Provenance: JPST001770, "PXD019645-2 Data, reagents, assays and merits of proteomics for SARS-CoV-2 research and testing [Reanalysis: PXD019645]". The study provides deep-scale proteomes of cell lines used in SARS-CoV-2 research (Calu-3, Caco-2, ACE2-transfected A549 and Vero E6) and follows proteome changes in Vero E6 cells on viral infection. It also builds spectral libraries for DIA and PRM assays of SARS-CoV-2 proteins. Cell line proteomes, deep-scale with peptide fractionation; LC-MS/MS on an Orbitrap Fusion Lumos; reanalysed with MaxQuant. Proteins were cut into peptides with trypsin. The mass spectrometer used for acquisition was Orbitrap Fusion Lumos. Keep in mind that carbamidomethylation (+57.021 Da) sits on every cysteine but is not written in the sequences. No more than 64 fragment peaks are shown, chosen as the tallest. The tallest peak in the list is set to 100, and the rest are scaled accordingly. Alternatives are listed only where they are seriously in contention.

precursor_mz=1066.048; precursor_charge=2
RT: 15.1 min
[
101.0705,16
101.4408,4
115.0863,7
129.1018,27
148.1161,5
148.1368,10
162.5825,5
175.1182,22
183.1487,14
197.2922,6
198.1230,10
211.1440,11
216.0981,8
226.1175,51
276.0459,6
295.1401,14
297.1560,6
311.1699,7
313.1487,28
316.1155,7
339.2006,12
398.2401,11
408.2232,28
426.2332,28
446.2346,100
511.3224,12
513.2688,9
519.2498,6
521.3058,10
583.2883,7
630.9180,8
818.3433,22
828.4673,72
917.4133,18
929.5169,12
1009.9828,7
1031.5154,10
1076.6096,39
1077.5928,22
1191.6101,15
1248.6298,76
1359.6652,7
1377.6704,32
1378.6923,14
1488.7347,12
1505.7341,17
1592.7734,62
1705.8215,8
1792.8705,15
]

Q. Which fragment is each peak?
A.
  175.1182 y1
  828.4673 y8
  929.5169 y9
  1191.6101 y11
  1248.6298 y12
  1377.6704 y13
  1505.7341 y14
  1592.7734 y15
  1705.8215 y16
  1792.8705 y17
  211.1440 b2
  339.2006 b3
  426.2332 b4
  1359.6652 y13-H2O
  408.2232 b4-H2O
  521.3058 b5-H2O
  183.1487 a2
  398.2401 a4
  198.1230 int PQ-CO
  216.0981 int QS
  226.1175 int PQ
  295.1401 int PQS-H2O
  313.1487 int PQS
  101.0705 Q immonium

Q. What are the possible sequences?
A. LPQSLSQEGDFTPAAMGLLR
Chance of being right: 99%

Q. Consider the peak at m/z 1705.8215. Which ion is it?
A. Ion y16 is the peak at m/z 1705.8215: the last 16 residues (LSQEGDFTPAAMGLLR), charge 1+.

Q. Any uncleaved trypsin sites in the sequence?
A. None were missed.

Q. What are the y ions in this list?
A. y1, y8, y9, y11, y12, y13, y14, y15, y16 and y17.

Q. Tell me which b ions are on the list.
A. b2, b3 and b4.